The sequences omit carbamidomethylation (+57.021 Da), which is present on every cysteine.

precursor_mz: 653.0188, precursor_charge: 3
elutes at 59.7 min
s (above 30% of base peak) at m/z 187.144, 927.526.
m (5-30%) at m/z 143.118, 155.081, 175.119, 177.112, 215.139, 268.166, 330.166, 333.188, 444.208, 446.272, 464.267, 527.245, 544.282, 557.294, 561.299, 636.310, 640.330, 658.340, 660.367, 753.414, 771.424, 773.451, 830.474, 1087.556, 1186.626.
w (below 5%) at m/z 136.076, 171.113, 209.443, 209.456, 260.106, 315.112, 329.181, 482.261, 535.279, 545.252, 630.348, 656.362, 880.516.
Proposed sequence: TIDASGLIVCPGLVDLSAR, 99%
Elemental formula: C84H145N23O28S
Error: -0.2 ppm
Backbone bonds with an ion: 14 of 18
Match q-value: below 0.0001
Order taken from the database: T1-I2, A4-G6, S17-A18
Fragment ions: internal-GL-28 143.118, internal-PG 155.081, internal-GL 171.113, y1 175.119, a2 187.144, b2 215.139, internal-VC 260.106, internal-PGL 268.166, internal-CPG 315.112, internal-ASGL 329.181, b3 330.166, y3 333.188, y4 446.272, y9^2+ 464.267, internal-PGLVD 482.261, b6-18 527.245, y10-18^2+ 535.279, y10^2+ 544.282, b6 545.252, y5 561.299, a7 630.348, b7-18 640.330, b7 658.340, y6 660.367, b8-18 753.414, b8 771.424, y7 773.451, y8 830.474, y9 927.526, y10 1087.556, y11 1186.626

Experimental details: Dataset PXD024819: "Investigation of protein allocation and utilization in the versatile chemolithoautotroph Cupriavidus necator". Sampled organism(s): Cupriavidus necator H16. The sample: strain: H16 (DSM 428); genome: GCA_000009285.2; material: whole cells; setting: chemostat steady state; medium: minimal medium, ammonium limitation (fructose carbon source); dilution rate: 0.20 per hour. The digest was prepared with trypsin. Instrument = Q Exactive HF; fragmentation = HCD.